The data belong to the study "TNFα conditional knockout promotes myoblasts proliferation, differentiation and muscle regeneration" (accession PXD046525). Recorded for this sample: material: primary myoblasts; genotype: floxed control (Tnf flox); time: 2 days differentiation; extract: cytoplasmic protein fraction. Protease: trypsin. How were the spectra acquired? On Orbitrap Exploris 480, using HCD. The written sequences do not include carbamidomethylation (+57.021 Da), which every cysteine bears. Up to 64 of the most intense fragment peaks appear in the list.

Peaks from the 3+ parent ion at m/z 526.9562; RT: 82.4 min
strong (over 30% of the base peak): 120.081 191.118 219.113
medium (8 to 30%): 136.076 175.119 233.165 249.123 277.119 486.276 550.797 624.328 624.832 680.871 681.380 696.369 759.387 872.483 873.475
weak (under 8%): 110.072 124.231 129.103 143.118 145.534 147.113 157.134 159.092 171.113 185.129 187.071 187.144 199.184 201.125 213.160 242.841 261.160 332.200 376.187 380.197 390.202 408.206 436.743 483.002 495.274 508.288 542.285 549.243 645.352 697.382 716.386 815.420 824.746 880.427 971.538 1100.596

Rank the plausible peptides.
FALFEVINHSFVR
Confidence in the match: 90%

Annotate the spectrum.
F immonium = 120.081 | b2 = 219.113 | a2 = 191.118 | y10++ 13C = 624.832 | y6 = 759.387 | y10++ = 624.328 | y7 = 872.483 | internal-LF-CO = 233.165 | y9++ = 550.797 | internal-FE = 277.119 | y11++ = 680.871 | y8++ = 486.276 | internal-FE-CO = 249.123 | y1 = 175.119 | y9 = 1100.596 | internal-LF = 261.160 | y4 = 508.288 | y8 = 971.538 | y12++ = 716.386 | y5 = 645.352 | internal-VI = 213.160 | internal-LFE = 390.202 | H immonium = 110.072 | b3 = 332.200 | y9-NH3++ = 542.285 | y7++ = 436.743 | internal-AL-CO = 157.134 | y6++ = 380.197 | internal-FEV = 376.187 | internal-AL = 185.129

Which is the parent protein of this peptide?
Sorting nexin-27 (Snx27, Q3UHD6), residues 316 to 328.

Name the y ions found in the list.
y1, y4, y5, y6, y7, y8, y9, y10, y11 and y12.